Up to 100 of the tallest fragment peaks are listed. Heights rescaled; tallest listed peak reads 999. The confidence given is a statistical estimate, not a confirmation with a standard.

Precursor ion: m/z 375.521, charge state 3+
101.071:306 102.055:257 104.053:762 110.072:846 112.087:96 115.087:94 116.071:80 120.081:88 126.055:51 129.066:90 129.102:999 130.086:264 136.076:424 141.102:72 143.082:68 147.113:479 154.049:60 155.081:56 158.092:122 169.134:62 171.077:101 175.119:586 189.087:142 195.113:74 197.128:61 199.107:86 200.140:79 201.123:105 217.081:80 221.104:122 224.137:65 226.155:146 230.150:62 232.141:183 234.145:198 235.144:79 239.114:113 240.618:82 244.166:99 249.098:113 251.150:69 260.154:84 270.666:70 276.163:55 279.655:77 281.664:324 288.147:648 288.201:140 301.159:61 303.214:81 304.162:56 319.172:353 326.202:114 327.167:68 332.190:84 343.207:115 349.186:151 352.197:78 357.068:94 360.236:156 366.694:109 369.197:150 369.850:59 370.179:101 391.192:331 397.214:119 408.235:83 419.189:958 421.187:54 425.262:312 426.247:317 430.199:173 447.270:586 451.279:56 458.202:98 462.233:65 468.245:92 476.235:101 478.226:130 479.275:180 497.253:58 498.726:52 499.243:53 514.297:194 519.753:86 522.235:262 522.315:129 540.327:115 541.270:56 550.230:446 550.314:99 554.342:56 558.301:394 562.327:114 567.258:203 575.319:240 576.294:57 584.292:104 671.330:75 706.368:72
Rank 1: RMMMQSGRK [very strong, 99%]
Modifications: none; Formula: C43H81N17O12S3; Theoretical neutral mass: 1123.5413 Da; Explained intensity: 42%
Fragment ions: y1-H2O at 129.102, b3 at 419.189, imm(M) at 104.053, b2 at 288.147, y4 at 447.270, y1 at 147.113, b4 at 550.230, y5-NH3 at 558.301, a3 at 391.192, imm(Q) at 101.071, y1-NH3 at 130.086, a4 at 522.235, y5 at 575.319, y3 at 360.236, y3-NH3 at 343.207, imm(R-NH3) at 112.087, a2 at 260.154, y2 at 303.214, y5-NH3++ at 279.655, y6 at 706.368, y4++ at 224.137, parent-NH3+++ at 369.850
Likely interfering peptide: RPPGAAPESSR (3+), giving y1 at 175.119, y3 at 349.186, b4 at 408.235, y4 at 478.226, b5 at 479.275, b6 at 550.314

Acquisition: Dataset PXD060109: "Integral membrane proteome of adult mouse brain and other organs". Organism: Mus musculus. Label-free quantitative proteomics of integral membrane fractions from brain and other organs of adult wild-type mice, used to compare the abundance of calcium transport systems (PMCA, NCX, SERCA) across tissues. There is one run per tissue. Conditions of this sample: genotype: wild type; material: intestine; extract: integral membrane fraction (carbonate-extracted); time: adult. The proteins had been digested by trypsin.